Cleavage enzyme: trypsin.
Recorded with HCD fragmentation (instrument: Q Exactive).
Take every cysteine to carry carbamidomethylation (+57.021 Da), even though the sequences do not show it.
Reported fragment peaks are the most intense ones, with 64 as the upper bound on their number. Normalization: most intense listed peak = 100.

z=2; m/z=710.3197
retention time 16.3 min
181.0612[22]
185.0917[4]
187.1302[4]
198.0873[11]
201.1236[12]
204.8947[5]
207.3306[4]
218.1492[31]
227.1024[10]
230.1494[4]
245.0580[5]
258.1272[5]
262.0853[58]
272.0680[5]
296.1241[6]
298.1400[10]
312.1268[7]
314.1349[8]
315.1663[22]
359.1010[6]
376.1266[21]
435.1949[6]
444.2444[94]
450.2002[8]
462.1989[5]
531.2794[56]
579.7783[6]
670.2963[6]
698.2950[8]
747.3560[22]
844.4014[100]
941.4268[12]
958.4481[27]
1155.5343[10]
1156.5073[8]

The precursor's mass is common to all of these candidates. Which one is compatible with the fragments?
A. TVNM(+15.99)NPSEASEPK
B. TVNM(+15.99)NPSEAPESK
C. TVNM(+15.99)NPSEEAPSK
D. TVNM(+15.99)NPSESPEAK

TVNM(+15.99)NPSESPEAK, listed as D. Matched b and y ions by option: 7 for A, 7 for B, 7 for C and 9 for D.

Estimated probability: 90%
Fragment ions: 218.1492: y(2) +AK, 444.2444: y(4) +PE, 531.2794: y(5) +S, 747.3560: y(7) +SE, 844.4014: y(8) +P, 958.4481: y(9) +N, 201.1236: b(2) +TV, 315.1663: b(3) +N, 462.1989: b(4) +M(+15.99), 941.4268: y(9)-NH3, 1155.5343: y(11)-CH4SO, 298.1400: b(3)-NH3, 185.0917: PS internal, 227.1024: PE internal, 262.0853: NM(+15.99) internal, 296.1241: PSE-H2O internal, 314.1349: PSE internal, 376.1266: NM(+15.99)N internal